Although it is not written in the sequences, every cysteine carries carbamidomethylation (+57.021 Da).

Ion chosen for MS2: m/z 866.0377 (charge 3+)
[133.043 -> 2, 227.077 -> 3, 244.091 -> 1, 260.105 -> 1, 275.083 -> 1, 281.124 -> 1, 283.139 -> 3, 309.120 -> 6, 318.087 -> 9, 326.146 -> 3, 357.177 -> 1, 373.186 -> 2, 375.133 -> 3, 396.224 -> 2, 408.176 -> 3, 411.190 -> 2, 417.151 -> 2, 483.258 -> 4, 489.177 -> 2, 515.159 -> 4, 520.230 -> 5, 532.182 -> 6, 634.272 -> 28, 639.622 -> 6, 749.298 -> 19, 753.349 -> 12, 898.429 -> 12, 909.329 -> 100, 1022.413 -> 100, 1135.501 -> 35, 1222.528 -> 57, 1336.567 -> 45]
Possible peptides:
* [Carbamyl]-NCVDINECVLNSLLCDNGQCR [moderate, 75%]
* none of these [very low, 25%]
Precursor neutral mass: 2595.091 Da
Peaks accounted for:
[133.043 -> 2 <imm(C(cam))>, 227.077 -> 3 <none>, 244.091 -> 1 <NE internal>, 260.105 -> 1 <CV internal>, 275.083 -> 1 <none>, 281.124 -> 1 <none>, 283.139 -> 3 <none>, 309.120 -> 6 <none>, 318.087 -> 9 <b2+>, 326.146 -> 3 <none>, 357.177 -> 1 <INE internal>, 373.186 -> 2 <none>, 375.133 -> 3 <CVD internal>, 396.224 -> 2 <none>, 408.176 -> 3 <none>, 411.190 -> 2 <none>, 417.151 -> 2 <b3+>, 483.258 -> 4 <none>, 489.177 -> 2 <none>, 515.159 -> 4 <b4-NH3+>, 520.230 -> 5 <y4+>, 532.182 -> 6 <b4+>, 634.272 -> 28 <y5+>, 639.622 -> 6 <none>, 749.298 -> 19 <y6+>, 753.349 -> 12 <none>, 898.429 -> 12 <none>, 909.329 -> 100 <y7+>, 1022.413 -> 100 <y8+>, 1135.501 -> 35 <y9+>, 1222.528 -> 57 <y10+>, 1336.567 -> 45 <y11+>]

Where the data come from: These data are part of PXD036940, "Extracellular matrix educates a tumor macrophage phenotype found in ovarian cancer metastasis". In terms of species, the sample is from Homo sapiens. Decellularized tissue sections; ECM enriched, solubilized in 8 M urea, reduced, alkylated, Lys-C and trypsin digested; label-free nanoUPLC-MS/MS (Orbitrap), Mascot search. Experimental condition: clinical group: ovarian cancer metastasis; extract: ECM enrichment, urea solubilization, trypsin digest. Protein digestion was performed with trypsin. Tandem mass spectra were obtained on Q Exactive.